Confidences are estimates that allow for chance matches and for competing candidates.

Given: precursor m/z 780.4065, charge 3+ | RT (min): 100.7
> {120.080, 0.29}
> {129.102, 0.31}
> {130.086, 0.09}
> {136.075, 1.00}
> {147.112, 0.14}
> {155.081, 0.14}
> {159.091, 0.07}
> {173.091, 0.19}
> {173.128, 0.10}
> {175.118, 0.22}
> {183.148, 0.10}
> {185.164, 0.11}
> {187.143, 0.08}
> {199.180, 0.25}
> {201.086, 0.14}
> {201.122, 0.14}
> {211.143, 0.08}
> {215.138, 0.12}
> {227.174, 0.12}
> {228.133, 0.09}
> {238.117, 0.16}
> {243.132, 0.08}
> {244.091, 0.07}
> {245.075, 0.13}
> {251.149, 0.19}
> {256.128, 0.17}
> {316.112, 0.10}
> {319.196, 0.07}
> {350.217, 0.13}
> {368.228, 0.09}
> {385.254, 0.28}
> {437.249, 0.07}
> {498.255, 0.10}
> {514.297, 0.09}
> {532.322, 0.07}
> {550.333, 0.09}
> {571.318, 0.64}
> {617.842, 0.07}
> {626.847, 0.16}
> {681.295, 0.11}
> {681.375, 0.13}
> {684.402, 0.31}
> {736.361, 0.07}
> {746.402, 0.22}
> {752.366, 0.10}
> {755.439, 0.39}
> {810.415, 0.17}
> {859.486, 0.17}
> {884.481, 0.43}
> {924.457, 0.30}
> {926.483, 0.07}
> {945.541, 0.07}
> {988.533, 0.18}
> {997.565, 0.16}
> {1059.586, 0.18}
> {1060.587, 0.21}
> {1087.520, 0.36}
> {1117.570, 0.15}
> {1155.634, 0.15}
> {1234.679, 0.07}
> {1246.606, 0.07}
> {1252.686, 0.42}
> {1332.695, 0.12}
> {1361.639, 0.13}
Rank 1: LHVSLMENYPGTLEALGEPIR
Reliability: confident
Elemental formula: C104H167N27O32S; Intensity explained: 65%; Cleavages seen: 17 of 20; Observed mass: 2338.198 Da
Explained peaks: 136.08 imm(Y), 155.08 int PG, 173.13 int SL-CO, 175.12 y1+, 183.15 int PI-CO, 187.14 int TL-CO, 201.12 int SL, 211.14 int PI, 215.14 int TL, 238.12 int PGT-H2O, 243.13 int LE, 244.09 int EN, 251.15 b2+, 256.13 int PGT, 350.22 b3+, 368.23 y3-NH3+, 385.25 y3+, 437.25 b4+, 498.26 int PGTLE, 514.30 y4+, 532.32 b5-H2O+, 550.33 b5+, 571.32 y5+, 617.84 y12-H2O++, 626.85 y12++, 681.38 b6+, 684.40 y6+, 755.44 y7+, 810.42 b7+, 884.48 y8+, 924.46 b8+, 997.57 y9+, 1087.52 b9+, 1155.63 y11+, 1234.68 y12-H2O+, 1252.69 y12+
Likely co-fragmented peptide: AEDEEEINAELTAK/2 at m/z 781.36, with 147.11 y1+, 201.09 b2+, 316.11 b3+, 319.20 y3+, 746.40 y7+, 859.49 y8+, 988.53 y9+, 1117.57 y10+, 1246.61 y11+, 1361.64 y12+

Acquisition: Taxonomy: Mus musculus. Recorded for this sample: strain: C57BL/6J; material: quadriceps muscle; extract: multiplexed kinase inhibitor bead enrichment. The proteins had been digested by trypsin. MS/MS on Q Exactive HF, fragmentation by HCD.